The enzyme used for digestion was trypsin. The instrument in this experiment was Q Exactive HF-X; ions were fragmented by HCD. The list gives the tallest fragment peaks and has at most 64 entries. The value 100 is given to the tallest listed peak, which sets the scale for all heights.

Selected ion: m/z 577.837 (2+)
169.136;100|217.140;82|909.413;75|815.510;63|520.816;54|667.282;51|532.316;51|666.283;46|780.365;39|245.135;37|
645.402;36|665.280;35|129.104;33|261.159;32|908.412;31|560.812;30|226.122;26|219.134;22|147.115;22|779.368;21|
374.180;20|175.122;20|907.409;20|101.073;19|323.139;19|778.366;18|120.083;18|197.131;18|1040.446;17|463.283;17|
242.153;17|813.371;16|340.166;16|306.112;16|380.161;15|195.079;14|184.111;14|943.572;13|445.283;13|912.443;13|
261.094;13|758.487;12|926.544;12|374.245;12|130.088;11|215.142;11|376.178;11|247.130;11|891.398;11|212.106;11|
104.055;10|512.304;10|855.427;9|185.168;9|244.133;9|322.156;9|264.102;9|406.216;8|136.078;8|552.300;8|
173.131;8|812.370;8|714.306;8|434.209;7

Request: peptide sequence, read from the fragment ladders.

The precursor is at m/z 577.837, its charge is 2+, and its neutral mass is 1153.659 Da.

Stepping through the y ions from the C-terminus, beginning from water plus a proton (19.018):
y1 147.115: +128.097 = K
y2 261.159: +114.044 = N
y3 374.245: +113.086 = L/I
y4 445.283: +71.038 = A
y5 532.316: +87.033 = S
y6 645.402: +113.086 = L/I
y7 758.487: +113.085 = L/I
y8 815.510: +57.023 = G
y9 943.572: +128.062 = Q
Spacing between the final y ion and MH+: 211.09 = possibly N + P

Here is the b series, read from the N-terminus and starting from a proton (1.007):
b2 212.106: +211.099 = possibly N + P
b3 340.166: +128.060 = Q

From these steps alone: {211.099}QGLLSALNK. L = Leu or Ile.

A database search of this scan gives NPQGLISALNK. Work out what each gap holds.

211.099: NP, 211.096 by calculation
Whole peptide: calculated 1153.646 Da, measured 1153.659.

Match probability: 0.99
Annotation:
immonium Q: 101.073
y1-18: 129.104
y1-17: 130.088
y1: 147.115
a2: 184.111
b2-17: 195.079
b2: 212.106
y2-17: 244.133
y2: 261.159
b3-18: 322.156
b3-17: 323.139
b3: 340.166
y3: 374.245
b4-17: 380.161
y4: 445.283
y9-18^2: 463.283
y10-17^2: 512.304
y10^2: 520.816
y5: 532.316
y6: 645.402
y7: 758.487
y8: 815.510
y9-17: 926.544
y9: 943.572